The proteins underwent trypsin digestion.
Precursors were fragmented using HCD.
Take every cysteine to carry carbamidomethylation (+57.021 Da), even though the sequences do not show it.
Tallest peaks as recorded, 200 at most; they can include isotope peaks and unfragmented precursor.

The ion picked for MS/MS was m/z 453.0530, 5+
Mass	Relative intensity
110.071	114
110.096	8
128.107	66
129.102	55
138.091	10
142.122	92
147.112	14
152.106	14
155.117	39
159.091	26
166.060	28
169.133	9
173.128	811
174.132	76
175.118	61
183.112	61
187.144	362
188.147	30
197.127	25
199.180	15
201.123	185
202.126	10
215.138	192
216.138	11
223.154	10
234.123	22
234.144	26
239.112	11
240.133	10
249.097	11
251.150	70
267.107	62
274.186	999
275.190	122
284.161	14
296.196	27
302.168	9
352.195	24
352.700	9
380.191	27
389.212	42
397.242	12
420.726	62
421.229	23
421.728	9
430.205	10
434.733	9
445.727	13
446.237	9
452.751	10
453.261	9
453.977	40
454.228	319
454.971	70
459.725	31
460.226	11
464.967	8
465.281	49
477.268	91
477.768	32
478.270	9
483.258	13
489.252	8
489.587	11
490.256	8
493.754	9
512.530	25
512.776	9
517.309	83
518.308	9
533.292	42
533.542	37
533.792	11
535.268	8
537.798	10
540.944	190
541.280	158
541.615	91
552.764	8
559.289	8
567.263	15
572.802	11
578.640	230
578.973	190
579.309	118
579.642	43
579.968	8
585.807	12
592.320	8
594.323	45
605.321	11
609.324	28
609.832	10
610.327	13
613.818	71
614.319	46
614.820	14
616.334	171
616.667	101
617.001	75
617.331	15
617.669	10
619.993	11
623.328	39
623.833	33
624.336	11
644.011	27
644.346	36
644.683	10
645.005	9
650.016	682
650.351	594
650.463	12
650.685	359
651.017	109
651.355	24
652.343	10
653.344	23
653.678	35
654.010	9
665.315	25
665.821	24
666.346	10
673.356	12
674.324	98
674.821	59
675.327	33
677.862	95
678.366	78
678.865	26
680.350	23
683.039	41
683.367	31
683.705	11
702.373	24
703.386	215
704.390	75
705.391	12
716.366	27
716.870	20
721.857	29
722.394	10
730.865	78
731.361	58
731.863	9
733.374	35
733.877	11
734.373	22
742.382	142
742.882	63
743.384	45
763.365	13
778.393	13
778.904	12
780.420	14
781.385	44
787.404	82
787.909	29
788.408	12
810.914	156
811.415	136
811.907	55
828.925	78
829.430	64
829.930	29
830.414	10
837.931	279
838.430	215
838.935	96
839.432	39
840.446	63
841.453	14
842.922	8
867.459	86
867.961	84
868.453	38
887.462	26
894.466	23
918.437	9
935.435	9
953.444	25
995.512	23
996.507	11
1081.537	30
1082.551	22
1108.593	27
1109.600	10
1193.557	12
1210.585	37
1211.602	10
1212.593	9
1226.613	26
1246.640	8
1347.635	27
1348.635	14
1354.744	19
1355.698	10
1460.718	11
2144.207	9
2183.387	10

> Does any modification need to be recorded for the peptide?
Modifications to report: none.

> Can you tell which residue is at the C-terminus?
The residue is arginine (R).

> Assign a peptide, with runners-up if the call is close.
ITVTIIHEKGSELHWKDVR
Estimated confidence: firm, 99%

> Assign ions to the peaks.
175.118: y1 | 274.186: y2 | 389.212: y3 | 517.309: y4 | 703.386: y5 | 352.195: y5^2 | 840.446: y6 | 420.726: y6^2 | 477.268: y7^2 | 613.818: y10^2 | 677.862: y11^2 | 742.382: y12^2 | 810.914: y13^2 | 540.944: y13^3 | 867.459: y14^2 | 578.640: y14^3 | 616.334: y15^3 | 650.016: y16^3 | 683.039: y17^3 | 215.138: b2 | 733.374: y12-18^2 | 197.127: b2-18 | 296.196: b3-18 | 397.242: b4-18 | 187.144: a2 | 173.128: TV-28 internal | 183.112: TV-18 internal | 201.123: TV internal | 223.154: IH-28 internal | 239.112: HE-28 internal | 249.097: HE-18 internal | 251.150: IH internal | 267.107: HE internal | 284.161: TVT-18 internal | 302.168: TVT internal | 380.191: IHE internal | 430.205: WKD internal | 465.281: TIIH internal | 567.263: HWKD internal | 110.071: immonium H | 159.091: immonium W | 174.132: TV-28 internal isotope | 188.147: a2 isotope | 202.126: TV internal isotope | 275.190: y2 isotope | 352.700: y5^2 isotope | 421.229: y6^2 isotope | 421.728: y6^2 2nd isotope | 477.768: y7^2 isotope | 478.270: y7^2 2nd isotope | 518.308: y4 isotope | 541.280: y13^3 isotope | 541.615: y13^3 2nd isotope | 578.973: y14^3 isotope | 579.309: y14^3 2nd isotope | 579.642: y14^3 3rd isotope | 614.319: y10^2 isotope | 614.820: y10^2 2nd isotope | 616.667: y15^3 isotope | 617.001: y15^3 2nd isotope | 617.331: y15^3 3rd isotope | 650.351: y16^3 isotope | 650.685: y16^3 2nd isotope | 651.017: y16^3 3rd isotope | 678.366: y11^2 isotope | 678.865: y11^2 2nd isotope | 704.390: y5 isotope | 705.391: y5 2nd isotope | 733.877: y12-18^2 isotope | 742.882: y12^2 isotope | 743.384: y12^2 2nd isotope | 811.415: y13^2 isotope | 841.453: y6 isotope | 867.961: y14^2 isotope

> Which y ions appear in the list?
y1, y2, y3, y4, y5, y6, y7, y10, y11, y12, y13, y14, y15, y16 and y17.

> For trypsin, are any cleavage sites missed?
2 left uncut: after K9 and K16.